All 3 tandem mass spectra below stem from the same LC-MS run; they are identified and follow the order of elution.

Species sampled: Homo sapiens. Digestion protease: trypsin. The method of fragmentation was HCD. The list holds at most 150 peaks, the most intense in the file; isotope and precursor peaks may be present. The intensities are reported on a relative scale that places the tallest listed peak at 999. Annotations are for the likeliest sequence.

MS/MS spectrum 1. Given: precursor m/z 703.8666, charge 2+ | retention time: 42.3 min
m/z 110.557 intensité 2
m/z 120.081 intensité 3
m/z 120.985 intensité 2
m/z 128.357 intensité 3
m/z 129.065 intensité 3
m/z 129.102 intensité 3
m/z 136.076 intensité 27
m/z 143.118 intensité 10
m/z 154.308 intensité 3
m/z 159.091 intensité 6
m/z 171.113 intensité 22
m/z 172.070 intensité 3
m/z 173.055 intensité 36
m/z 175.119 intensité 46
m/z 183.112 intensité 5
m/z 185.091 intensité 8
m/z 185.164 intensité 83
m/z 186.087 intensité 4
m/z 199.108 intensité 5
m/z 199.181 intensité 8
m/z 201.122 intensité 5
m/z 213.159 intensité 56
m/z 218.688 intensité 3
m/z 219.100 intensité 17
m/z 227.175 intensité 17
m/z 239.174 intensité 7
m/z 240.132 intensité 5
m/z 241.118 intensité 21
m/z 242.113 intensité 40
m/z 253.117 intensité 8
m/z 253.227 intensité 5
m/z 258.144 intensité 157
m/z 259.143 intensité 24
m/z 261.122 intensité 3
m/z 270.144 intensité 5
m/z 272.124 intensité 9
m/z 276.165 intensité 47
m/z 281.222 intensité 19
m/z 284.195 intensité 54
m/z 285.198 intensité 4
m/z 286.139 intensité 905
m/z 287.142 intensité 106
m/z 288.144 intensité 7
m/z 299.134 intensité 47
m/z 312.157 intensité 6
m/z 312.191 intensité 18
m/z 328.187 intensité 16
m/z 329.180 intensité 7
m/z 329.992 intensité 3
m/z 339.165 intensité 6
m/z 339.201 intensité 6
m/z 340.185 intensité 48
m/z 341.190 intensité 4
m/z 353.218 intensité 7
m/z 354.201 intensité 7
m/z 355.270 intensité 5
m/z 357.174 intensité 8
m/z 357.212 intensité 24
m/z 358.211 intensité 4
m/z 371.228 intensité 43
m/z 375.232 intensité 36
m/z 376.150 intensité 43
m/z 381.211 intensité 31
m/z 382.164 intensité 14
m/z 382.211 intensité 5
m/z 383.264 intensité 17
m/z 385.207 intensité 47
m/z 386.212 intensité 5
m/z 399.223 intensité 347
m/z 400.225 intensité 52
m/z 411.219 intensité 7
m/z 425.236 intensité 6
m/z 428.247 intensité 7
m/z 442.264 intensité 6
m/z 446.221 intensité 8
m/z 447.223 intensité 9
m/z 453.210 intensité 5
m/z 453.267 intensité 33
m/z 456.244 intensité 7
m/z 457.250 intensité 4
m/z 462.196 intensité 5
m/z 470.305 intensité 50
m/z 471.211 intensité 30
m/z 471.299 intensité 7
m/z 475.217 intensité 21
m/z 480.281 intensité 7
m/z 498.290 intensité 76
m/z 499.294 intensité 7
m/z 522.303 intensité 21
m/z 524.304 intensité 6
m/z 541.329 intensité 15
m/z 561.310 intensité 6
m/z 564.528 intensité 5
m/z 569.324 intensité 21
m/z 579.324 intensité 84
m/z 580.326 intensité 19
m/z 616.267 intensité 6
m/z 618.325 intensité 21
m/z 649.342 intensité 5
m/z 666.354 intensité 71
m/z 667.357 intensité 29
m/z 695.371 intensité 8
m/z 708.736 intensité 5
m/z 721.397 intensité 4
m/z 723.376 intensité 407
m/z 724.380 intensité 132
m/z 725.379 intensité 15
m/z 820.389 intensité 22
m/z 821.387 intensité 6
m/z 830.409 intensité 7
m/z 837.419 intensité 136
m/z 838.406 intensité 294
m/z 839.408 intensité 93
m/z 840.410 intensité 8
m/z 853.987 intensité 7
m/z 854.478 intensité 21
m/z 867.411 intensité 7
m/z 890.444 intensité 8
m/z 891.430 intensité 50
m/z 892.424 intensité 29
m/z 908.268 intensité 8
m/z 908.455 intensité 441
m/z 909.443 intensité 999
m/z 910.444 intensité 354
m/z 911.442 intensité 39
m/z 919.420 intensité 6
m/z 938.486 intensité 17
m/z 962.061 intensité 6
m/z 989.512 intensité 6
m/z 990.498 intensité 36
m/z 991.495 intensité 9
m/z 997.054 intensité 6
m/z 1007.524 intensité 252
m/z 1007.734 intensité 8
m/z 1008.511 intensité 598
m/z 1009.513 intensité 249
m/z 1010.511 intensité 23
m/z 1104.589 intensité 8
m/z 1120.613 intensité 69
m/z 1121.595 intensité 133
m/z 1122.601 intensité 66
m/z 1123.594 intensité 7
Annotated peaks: 175.119 -> y1 +R, 276.165 -> y2 +T, 375.232 -> y3 +V, 522.303 -> y4 +F, 579.324 -> y5 +G, 666.354 -> y6 +S, 723.376 -> y7 +G, 838.406 -> y8 +N[Deamidated], 909.443 -> y9 +A, 1008.511 -> y10 +V, 1121.595 -> y11 +L, 173.055 -> b2 +DG, 286.139 -> b3 +L, 399.223 -> b4 +L, 498.290 -> b5 +V, 569.324 -> b6 +A, 259.143 -> y2-NH3, 358.211 -> y3-NH3, 820.389 -> y8-H2O, 891.430 -> y9-H2O, 446.221 -> y9-H2O 2+, 990.498 -> y10-H2O, 381.211 -> b4-H2O, 480.281 -> b5-H2O, 867.411 -> b10-H2O, 258.144 -> a3, 371.228 -> a4, 541.329 -> a6, 143.118 -> internal GL-CO, 171.113 -> internal GL, 183.112 -> internal VT-H2O, 185.164 -> internal LV-CO, 199.181 -> internal LL-CO, 201.122 -> internal VT, 213.159 -> internal LV, 227.175 -> internal LL, 284.195 -> internal GLL, 383.264 -> internal GLLV, 120.081 -> Imm-F, 285.198 -> internal GLL iso1, 287.142 -> b3 iso1, 288.144 -> b3 iso2, 400.225 -> b4 iso1, 499.294 -> b5 iso1, 580.326 -> y5 iso1, 667.357 -> y6 iso1, 724.380 -> y7 iso1, 725.379 -> y7 iso2, 821.387 -> y8-H2O iso1, 839.408 -> y8 iso1, 840.410 -> y8 iso2, 910.444 -> y9 iso1, 911.442 -> y9 iso2, 991.495 -> y10-H2O iso1, 1009.513 -> y10 iso1, 1010.511 -> y10 iso2, 1122.601 -> y11 iso1
Sequence: DGLLVAN[Deamidated]GSGFVTR - 0.99
PTMs: deamidation on N7; Intensity explained: 77%

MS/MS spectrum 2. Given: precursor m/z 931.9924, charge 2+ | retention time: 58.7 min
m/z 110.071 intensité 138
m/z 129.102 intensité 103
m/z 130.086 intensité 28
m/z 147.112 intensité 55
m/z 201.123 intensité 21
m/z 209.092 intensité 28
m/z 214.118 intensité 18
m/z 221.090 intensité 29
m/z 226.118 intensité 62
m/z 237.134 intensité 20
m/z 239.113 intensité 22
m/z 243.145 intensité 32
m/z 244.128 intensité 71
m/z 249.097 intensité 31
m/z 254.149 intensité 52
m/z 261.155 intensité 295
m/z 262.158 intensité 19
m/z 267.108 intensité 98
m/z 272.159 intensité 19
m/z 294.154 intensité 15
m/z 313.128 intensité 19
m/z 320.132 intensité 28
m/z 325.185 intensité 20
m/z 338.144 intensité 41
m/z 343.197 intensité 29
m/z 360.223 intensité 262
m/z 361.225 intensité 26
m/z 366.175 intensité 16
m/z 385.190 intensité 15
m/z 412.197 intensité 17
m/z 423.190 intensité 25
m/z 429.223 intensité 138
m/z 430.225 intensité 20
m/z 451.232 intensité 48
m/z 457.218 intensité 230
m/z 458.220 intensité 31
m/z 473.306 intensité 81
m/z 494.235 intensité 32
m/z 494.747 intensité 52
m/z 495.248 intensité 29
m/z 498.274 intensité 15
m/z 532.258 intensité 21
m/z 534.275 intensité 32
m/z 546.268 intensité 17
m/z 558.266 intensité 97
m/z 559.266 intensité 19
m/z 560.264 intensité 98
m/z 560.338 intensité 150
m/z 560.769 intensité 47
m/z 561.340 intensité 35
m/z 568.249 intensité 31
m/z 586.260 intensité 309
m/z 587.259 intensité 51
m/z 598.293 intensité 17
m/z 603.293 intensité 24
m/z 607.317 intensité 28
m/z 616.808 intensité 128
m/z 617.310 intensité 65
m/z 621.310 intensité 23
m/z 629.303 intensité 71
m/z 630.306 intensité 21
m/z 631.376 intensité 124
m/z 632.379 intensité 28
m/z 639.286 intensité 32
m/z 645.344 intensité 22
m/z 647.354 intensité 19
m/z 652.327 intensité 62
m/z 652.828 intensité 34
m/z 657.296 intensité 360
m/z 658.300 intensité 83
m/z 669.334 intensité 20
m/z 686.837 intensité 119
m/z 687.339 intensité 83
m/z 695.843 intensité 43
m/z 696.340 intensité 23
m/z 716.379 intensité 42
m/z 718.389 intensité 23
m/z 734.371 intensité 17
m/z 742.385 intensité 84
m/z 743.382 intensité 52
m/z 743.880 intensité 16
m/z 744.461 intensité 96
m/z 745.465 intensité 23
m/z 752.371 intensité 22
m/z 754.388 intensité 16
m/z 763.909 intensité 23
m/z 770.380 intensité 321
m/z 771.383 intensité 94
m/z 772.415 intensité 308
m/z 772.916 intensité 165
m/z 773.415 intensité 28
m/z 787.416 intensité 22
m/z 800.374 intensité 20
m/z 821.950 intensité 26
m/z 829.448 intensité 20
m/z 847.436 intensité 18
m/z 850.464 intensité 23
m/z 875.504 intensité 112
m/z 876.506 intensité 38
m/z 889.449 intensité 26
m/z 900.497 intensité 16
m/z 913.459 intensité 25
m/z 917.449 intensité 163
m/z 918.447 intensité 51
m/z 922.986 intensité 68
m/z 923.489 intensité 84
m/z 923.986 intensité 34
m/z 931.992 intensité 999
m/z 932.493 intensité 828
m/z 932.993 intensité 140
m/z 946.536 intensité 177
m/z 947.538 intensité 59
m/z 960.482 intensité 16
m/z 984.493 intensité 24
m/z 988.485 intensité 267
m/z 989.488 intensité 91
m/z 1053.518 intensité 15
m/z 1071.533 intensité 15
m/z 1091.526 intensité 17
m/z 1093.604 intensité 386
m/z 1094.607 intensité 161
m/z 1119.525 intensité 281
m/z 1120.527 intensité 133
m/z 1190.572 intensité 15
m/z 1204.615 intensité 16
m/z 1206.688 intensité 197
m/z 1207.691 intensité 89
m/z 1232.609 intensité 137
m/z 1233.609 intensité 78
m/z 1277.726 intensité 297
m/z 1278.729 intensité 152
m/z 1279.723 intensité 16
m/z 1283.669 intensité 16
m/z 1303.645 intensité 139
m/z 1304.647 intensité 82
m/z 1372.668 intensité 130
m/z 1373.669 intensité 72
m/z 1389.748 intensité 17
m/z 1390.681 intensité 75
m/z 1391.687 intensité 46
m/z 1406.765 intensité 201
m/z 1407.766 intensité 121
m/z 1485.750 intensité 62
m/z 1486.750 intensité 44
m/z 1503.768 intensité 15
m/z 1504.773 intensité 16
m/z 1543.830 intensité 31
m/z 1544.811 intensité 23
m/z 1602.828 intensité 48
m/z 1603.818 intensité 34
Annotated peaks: 147.112 -> y1 +K, 261.155 -> y2 +N, 360.223 -> y3 +V, 473.306 -> y4 +I, 560.338 -> y5 +S, 631.376 -> y6 +A, 744.461 -> y7 +L, 875.504 -> y8 +M, 946.536 -> y9 +A, 1093.604 -> y10 +F, 1206.688 -> y11 +I, 1277.726 -> y12 +A, 1406.765 -> y13 +E, 1543.830 -> y14 +H, 772.415 -> y14 2+, 821.950 -> y15 2+ +V, 850.464 -> y16 2+ +G, 221.090 -> b2 +YG, 457.218 -> b4 +VH, 586.260 -> b5 +E, 657.296 -> b6 +A, 770.380 -> b7 +I, 917.449 -> b8 +F, 988.485 -> b9 +A, 494.747 -> b9 2+, 1119.525 -> b10 +M, 560.264 -> b10 2+, 1232.609 -> b11 +L, 616.808 -> b11 2+, 1303.645 -> b12 +A, 652.327 -> b12 2+, 1390.681 -> b13 +S, 695.843 -> b13 2+, 1503.768 -> b14 +I, 1602.828 -> b15 +V, 129.102 -> y1-H2O, 130.086 -> y1-NH3, 243.145 -> y2-H2O, 244.128 -> y2-NH3, 343.197 -> y3-NH3, 1389.748 -> y13-NH3, 763.909 -> y14-NH3 2+, 568.249 -> b5-H2O, 639.286 -> b6-H2O, 752.371 -> b7-H2O, 1372.668 -> b13-H2O, 686.837 -> b13-H2O 2+, 1485.750 -> b14-H2O, 429.223 -> a4, 558.266 -> a5, 629.303 -> a6, 742.385 -> a7, 889.449 -> a8, 1091.526 -> a10, 1204.615 -> a11, 922.986 -> precursor-H2O 2+, 931.992 -> precursor 2+, 201.123 -> internal SI, 214.118 -> internal VN, 237.134 -> internal VH, 239.113 -> internal HE-CO, 249.097 -> internal HE-H2O, 254.149 -> internal LAS-H2O, 267.108 -> internal HE, 272.159 -> internal LAS, 294.154 -> internal GVH, 320.132 -> internal HEA-H2O, 338.144 -> internal HEA, 366.175 -> internal VHE, 110.071 -> Imm-H, 262.158 -> y2 iso1, 361.225 -> y3 iso1, 430.225 -> a4 iso1, 458.220 -> b4 iso1, 495.248 -> b9 2+ iso1, 559.266 -> a5 iso1, 560.769 -> b10 2+ iso1, 561.340 -> y5 iso1, 587.259 -> b5 iso1, 617.310 -> b11 2+ iso1, 630.306 -> a6 iso1, 632.379 -> y6 iso1, 652.828 -> b12 2+ iso1, 658.300 -> b6 iso1, 687.339 -> b13-H2O 2+ iso1, 696.340 -> b13 2+ iso1, 743.382 -> a7 iso1, 745.465 -> y7 iso1, 771.383 -> b7 iso1, 772.916 -> y14 2+ iso1, 773.415 -> y14 2+ iso2, 876.506 -> y8 iso1, 918.447 -> b8 iso1, 923.489 -> precursor-H2O 2+ iso1, 923.986 -> precursor-H2O 2+ iso2, 932.493 -> precursor 2+ iso1, 932.993 -> precursor 2+ iso2, 947.538 -> y9 iso1, 989.488 -> b9 iso1, 1094.607 -> y10 iso1, 1120.527 -> b10 iso1, 1207.691 -> y11 iso1, 1233.609 -> b11 iso1, 1278.729 -> y12 iso1, 1279.723 -> y12 iso2, 1304.647 -> b12 iso1, 1373.669 -> b13-H2O iso1, 1391.687 -> b13 iso1, 1407.766 -> y13 iso1, 1486.750 -> b14-H2O iso1, 1504.773 -> b14 iso1
Sequence: YGVHEAIFAMLASIVNK - 0.99
PTMs: none; Intensity explained: 93%

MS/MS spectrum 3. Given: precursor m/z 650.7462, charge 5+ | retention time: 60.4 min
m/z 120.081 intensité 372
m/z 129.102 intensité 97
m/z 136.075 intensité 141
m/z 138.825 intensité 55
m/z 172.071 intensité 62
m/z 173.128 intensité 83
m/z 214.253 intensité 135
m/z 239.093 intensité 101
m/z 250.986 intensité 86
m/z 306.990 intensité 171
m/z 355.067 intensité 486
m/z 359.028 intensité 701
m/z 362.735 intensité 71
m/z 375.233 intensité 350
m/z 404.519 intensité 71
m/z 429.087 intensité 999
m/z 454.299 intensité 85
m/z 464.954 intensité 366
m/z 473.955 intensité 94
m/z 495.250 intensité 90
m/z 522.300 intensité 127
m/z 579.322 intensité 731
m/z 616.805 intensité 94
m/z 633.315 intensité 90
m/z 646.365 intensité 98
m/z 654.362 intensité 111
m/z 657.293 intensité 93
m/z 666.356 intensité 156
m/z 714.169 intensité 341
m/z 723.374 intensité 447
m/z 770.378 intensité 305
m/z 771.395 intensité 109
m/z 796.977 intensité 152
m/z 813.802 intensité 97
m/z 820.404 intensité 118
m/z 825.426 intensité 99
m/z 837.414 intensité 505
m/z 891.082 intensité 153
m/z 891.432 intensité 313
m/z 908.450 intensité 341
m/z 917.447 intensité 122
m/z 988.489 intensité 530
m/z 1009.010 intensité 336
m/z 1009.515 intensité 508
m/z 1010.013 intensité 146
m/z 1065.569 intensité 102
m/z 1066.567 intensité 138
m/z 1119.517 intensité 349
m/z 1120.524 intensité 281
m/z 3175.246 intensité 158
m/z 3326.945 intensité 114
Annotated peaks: 375.233 -> y3 +VTR, 522.300 -> y4 +F, 579.322 -> y5 +G, 666.356 -> y6 +S, 723.374 -> y7 +G, 837.414 -> y8 +N, 908.450 -> y9 +A, 657.293 -> b6, 770.378 -> b7 +I, 917.447 -> b8 +F, 988.489 -> b9 +A, 1119.517 -> b10 +M, 616.805 -> b11 2+ +L, 1009.010 -> b19 2+, 891.432 -> y9-NH3, 495.250 -> y10-H2O 2+, 172.071 -> internal NG, 120.081 -> Imm-F, 136.075 -> Imm-Y, 1009.515 -> b19 2+ iso1, 1010.013 -> b19 2+ iso2, 1120.524 -> b10 iso1
Sequence: YGVHEAIFAMLASIVNKDGLLVANGSGFVTR - 0.99
PTMs: none; Intensity explained: 54%